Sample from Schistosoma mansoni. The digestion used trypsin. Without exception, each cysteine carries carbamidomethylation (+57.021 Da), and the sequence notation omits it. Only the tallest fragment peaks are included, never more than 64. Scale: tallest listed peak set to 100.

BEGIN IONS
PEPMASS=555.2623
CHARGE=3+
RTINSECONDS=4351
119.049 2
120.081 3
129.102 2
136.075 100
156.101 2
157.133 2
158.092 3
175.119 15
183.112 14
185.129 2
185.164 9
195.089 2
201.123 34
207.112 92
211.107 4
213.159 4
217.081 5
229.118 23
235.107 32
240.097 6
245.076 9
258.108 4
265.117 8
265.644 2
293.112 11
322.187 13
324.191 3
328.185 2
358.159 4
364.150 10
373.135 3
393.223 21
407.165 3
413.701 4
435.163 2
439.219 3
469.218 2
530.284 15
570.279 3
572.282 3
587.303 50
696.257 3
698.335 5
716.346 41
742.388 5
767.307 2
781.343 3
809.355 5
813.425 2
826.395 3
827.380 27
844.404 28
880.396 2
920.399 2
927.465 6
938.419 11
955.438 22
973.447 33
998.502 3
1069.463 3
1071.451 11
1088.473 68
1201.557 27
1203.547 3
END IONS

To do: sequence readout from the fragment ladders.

At charge 3+, a precursor m/z of 555.2623 gives a neutral mass of 1662.765 Da.

y fragments, read from the C-terminus, starting with one water and one proton (19.018):
y1 175.119: +156.101 = R
y2 322.187: +147.068 = F
y3 393.223: +71.036 = A
y4 530.284: +137.061 = H
y5 587.303: +57.019 = G
y6 716.346: +129.043 = E
y7 844.404: +128.058 = Q
y8 973.447: +129.043 = E
y9 1088.473: +115.026 = D
y10 1201.557: +113.084 = L/I
Taking the last y ion from MH+ leaves 462.22 = residues not identified by this step

b fragments, read from the N-terminus, starting with one proton (1.007):
b2 235.107: +234.100 = possibly A + Y, or F + S, or H + P (order not shown)
b3 364.150: +129.043 = E

b 364.150 plus y 1201.557 differs from the neutral mass plus two protons by 99.07 = V

So far the sequence reads [234.100 Da]EVLDEQEGHAFR, with masses in place of the unread parts. Each L may be isoleucine.

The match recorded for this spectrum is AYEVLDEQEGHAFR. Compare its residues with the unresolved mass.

AY accounts for the 234.100 gap (calc. 234.100).
The peptide's calculated mass is 1662.764 Da.

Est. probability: 0.99
Peaks accounted for: [(136.075, "imm Y"), (207.112, "a2"), (1088.473, "y9"), (587.303, "y5"), (716.346, "y6"), (201.123, "internal-EV-CO"), (973.447, "y8"), (235.107, "b2"), (844.404, "y7"), (827.380, "y7-NH3"), (1201.557, "y10"), (229.118, "internal-EV"), (955.438, "y8-H2O"), (393.223, "y3"), (175.119, "y1"), (530.284, "y4"), (322.187, "y2"), (293.112, "internal-YE"), (1071.451, "y9-NH3"), (364.150, "b3"), (185.164, "internal-VL-CO"), (245.076, "internal-DE"), (265.117, "internal-YE-CO"), (240.097, "internal-EQ-H2O"), (217.081, "internal-DE-CO"), (698.335, "y6-H2O"), (211.107, "internal-EV-H2O"), (413.701, "y7-H2O++"), (213.159, "internal-VL"), (358.159, "internal-LDE"), (258.108, "internal-EQ"), (373.135, "internal-DEQ"), (158.092, "y1-NH3"), (570.279, "y5-NH3"), (826.395, "y7-H2O"), (120.081, "imm F"), (328.185, "internal-VLD"), (265.644, "y4++"), (195.089, "internal-GH")]